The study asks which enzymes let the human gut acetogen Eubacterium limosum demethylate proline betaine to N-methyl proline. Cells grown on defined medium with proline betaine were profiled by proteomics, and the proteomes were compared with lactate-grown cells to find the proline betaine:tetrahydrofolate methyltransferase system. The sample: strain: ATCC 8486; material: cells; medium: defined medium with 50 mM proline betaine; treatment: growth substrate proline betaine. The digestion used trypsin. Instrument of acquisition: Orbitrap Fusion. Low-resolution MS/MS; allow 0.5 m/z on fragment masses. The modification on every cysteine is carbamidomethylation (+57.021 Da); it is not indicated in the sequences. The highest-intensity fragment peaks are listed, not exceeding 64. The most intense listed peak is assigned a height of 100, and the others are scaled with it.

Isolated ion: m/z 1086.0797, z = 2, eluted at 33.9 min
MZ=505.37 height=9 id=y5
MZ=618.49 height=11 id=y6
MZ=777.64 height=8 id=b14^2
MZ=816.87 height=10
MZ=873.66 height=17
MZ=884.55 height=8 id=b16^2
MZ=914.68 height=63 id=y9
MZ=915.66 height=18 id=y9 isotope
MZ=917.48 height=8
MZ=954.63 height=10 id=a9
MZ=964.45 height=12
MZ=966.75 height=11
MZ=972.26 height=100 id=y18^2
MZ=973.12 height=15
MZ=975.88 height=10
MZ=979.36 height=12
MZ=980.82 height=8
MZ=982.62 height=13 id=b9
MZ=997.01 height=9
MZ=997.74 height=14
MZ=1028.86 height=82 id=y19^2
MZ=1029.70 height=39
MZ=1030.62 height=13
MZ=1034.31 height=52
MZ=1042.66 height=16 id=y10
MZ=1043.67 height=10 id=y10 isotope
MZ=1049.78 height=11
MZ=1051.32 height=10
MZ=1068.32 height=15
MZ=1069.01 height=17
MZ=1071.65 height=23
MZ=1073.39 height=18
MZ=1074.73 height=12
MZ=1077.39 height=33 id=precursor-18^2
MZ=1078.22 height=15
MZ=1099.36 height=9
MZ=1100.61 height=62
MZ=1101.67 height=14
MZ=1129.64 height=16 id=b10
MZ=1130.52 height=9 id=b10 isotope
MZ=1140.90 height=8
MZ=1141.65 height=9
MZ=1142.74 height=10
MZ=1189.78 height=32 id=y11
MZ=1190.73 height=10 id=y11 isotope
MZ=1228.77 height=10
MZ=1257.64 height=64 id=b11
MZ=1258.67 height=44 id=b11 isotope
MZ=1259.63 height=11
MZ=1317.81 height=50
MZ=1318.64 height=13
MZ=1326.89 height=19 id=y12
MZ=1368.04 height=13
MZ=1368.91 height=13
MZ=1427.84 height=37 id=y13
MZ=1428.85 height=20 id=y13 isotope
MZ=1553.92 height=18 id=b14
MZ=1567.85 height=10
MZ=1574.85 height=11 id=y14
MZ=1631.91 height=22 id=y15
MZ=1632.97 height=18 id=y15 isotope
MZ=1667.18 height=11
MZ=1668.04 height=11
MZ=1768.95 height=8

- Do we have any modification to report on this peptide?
  No, nothing to report.

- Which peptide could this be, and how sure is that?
  DLPTLGFTHFQPAQLTTVGK (prob. 0.99)

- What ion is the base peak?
  That peak, m/z 972.26, is y18^2: the last 18 residues (PTLGFTHFQPAQLTTVGK), charge 2+.